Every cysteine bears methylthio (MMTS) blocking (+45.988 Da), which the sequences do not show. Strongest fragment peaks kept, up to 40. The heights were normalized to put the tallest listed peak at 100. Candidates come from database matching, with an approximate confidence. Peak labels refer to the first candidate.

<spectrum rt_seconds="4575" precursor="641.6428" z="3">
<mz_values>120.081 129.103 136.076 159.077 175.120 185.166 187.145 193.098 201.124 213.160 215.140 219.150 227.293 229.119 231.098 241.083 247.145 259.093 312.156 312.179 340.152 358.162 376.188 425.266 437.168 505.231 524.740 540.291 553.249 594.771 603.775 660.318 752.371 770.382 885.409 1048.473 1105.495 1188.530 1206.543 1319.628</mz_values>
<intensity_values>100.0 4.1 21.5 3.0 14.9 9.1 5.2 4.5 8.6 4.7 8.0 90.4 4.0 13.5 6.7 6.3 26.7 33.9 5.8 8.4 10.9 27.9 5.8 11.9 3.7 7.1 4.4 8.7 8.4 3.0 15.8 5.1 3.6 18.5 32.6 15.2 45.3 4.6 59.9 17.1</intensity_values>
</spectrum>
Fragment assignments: 120.081 = imm(F), 136.076 = imm(Y), 159.077 = TG internal, 175.120 = y1, 185.166 = VI-CO internal, 187.145 = IT-CO internal, 201.124 = VE-CO internal, 213.160 = VI internal, 215.140 = IT internal, 219.150 = a2, 229.119 = VE internal, 231.098 = ET internal, 241.083 = EE-H2O internal, 247.145 = b2, 259.093 = EE internal, 312.179 = y2, 340.152 = VEE-H2O internal, 358.162 = VEE internal, 376.188 = b3, 425.266 = y3, 437.168 = TGYD internal, 505.231 = b4, 524.740 = y8^2, 540.291 = y4, 553.249 = y9^2, 594.771 = y10-H2O^2, 603.775 = y10^2, 660.318 = y11^2, 752.371 = y6-H2O, 770.382 = y6, 885.409 = y7, 1048.473 = y8, 1105.495 = y9, 1188.530 = y10-H2O, 1206.543 = y10, 1319.628 = y11
Top candidate: FVEEVITGYDETDLHR - firm, 99%
Modified residues: none
Formula: C85H127N21O30
Monoisotopic mass: 1921.9058 Da
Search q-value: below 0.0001
Source protein: Sucrose-phosphate synthase 1 (SPS1, Q94BT0)
Taxon: Arabidopsis thaliana
Observed mass: 1921.907 Da
Residues whose order the peaks leave open: F1-V2, E11-T12

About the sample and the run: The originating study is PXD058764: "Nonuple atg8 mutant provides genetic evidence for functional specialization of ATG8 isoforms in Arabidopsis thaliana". Sample source (organism): Arabidopsis thaliana. Conditions of this sample: strain: Col-0; material: seedlings, 7-day-old; extract: streptavidin pull-down of biotinylated proteins, on-bead trypsin digest. Protein digestion was performed with trypsin. Instrument: Orbitrap Exploris 480, HCD.